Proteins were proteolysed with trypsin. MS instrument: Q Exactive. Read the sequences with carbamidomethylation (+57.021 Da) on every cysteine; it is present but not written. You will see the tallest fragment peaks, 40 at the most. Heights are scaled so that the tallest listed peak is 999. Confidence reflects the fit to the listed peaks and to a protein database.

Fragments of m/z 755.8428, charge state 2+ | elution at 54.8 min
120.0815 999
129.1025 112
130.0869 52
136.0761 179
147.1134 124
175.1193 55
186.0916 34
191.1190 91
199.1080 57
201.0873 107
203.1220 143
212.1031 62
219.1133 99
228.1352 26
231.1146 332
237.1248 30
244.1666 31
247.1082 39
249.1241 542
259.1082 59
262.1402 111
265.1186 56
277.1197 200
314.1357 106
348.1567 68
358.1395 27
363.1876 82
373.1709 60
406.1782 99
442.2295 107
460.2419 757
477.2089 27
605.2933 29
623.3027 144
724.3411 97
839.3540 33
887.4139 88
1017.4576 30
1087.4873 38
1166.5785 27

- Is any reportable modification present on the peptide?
  No, nothing to report.

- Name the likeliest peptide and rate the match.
  EFFAEYTYPTDK [99%]

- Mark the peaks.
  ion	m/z
y1+	147.1134
y2+	262.1402
y3+	363.1876
y4+	460.2419
y5+	623.3027
y6+	724.3411
y7+	887.4139
y9+	1087.4873
b2+	277.1197
y1-H2O+	129.1025
y1-NH3+	130.0869
y4-H2O+	442.2295
y5-H2O+	605.2933
b2-H2O+	259.1082
b3-H2O+	406.1782
b4-H2O+	477.2089
a2+	249.1241
int(FA-CO)	191.1190
int(PT)	199.1080
int(AE)	201.0873
int(FA)	219.1133
int(YT-CO)	237.1248
int(YT-H2O)	247.1082
int(YT)	265.1186
int(PTD)	314.1357
int(FAE)	348.1567
imm(F)	120.0815
imm(Y)	136.0761

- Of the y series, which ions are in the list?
  y1, y2, y3, y4, y5, y6, y7 and y9.